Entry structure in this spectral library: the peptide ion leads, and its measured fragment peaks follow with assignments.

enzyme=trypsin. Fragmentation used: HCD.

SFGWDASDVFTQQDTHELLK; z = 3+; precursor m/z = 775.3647
- 162.0916/6
- 178.0491/2
- 179.5649/2
- 185.0555/2
- 187.0707/3 (internal DA)
- 187.0892/3
- 187.1083/2
- 187.1445/2 (y3²⁺)
- 199.1818/2
- 202.0840/2
- 207.0879/3
- 207.1132/100 (a2)
- 207.1399/2
- 215.1392/2
- 216.1142/12 (internal GW-CO)
- 230.0777/6
- 231.1122/2
- 233.1657/5
- 235.1085/18 (b2)
- 244.1105/12 (internal GW)
- 251.1065/2
- 260.1975/6 (y2)
- 261.1563/3
- 274.1043/6 (internal DAS)
- 292.1292/9 (b3)
- 299.0998/3
- 302.1349/2 (internal SDV)
- 317.1098/2
- 333.1938/2
- 345.1737/3
- 359.1346/9 (internal GWD)
- 373.1667/2
- 373.2818/3 (y3)
- 385.1713/2
- 389.1316/9 (internal DASD)
- 401.1622/2
- 402.1726/2
- 430.1703/4 (internal GWDA)
- 450.2136/5
- 458.2372/2
- 460.1946/3 (b4-H2O)
- 463.2203/2 (internal DVFT)
- 488.2008/5
- 502.3248/2 (y4)
- 506.2054/3 (internal FGWD)
- 547.7842/3 (y9-NH3²⁺)
- 572.2351/2
- 604.3476/3
- 619.3300/2
- 632.2295/3
- 639.3810/5 (y5)
- 680.3445/6 (y11²⁺)
- 680.8584/3
- 683.3109/2
- 690.3022/2
- 730.3790/2
- 731.2995/2
- 732.4106/3
- 740.4368/5 (y6)
- 779.3862/2
- 787.3922/3 (y13²⁺)
- 790.4244/3
- 805.3828/3
- 830.9127/3 (y14²⁺)
- 835.3832/3
- 840.3572/3
- 847.4441/5
- 855.4601/7 (y7)
- 857.4331/2 (y15-H2O²⁺)
- 858.3747/2
- 861.4470/5
- 866.4312/4 (y15²⁺)
- 866.9279/5 (y15²⁺ M+1)
- 923.9485/7 (y16²⁺)
- 960.5204/2
- 965.5071/2 (y8-H2O)
- 966.4895/5 (y8-NH3)
- 974.5050/3
- 983.5167/7 (y8)
- 1016.9550/2
- 1017.4818/3
- 1031.5651/3
- 1045.4977/6 (y18²⁺)
- 1088.5762/7
- 1094.5511/6 (y9-NH3)
- 1111.5701/9 (y9)
- 1212.6204/20 (y10)
- 1342.6525/4 (y11-NH3)
- 1359.6985/19 (y11)
- 1361.6857/7
- 1458.7560/3 (y12)
- 1459.7689/3 (y12 M+1)
- 1460.7415/2
- 1573.7668/4 (y13)
- 1660.8258/3 (y14)
- 2087.0420/2
Est. probability: 0.99

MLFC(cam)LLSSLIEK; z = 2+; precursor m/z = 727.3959
- 165.1037/25
- 172.1160/18
- 183.6476/11
- 217.1371/100 (a2)
- 229.4873/14
- 245.1322/40 (b2)
- 308.1053/14 (internal FC(cam))
- 389.2459/10 (y3)
- 405.1703/11
- 407.6124/10
- 441.2019/10
- 461.2174/10
- 676.3850/27 (y6)
- 685.7837/10
- 789.4714/36 (y7)
- 836.9871/10
- 902.5508/30 (y8)
- 1062.5861/38 (y9)
- 1209.6692/23 (y10)
- 1288.8270/13
Est. probability: 0.99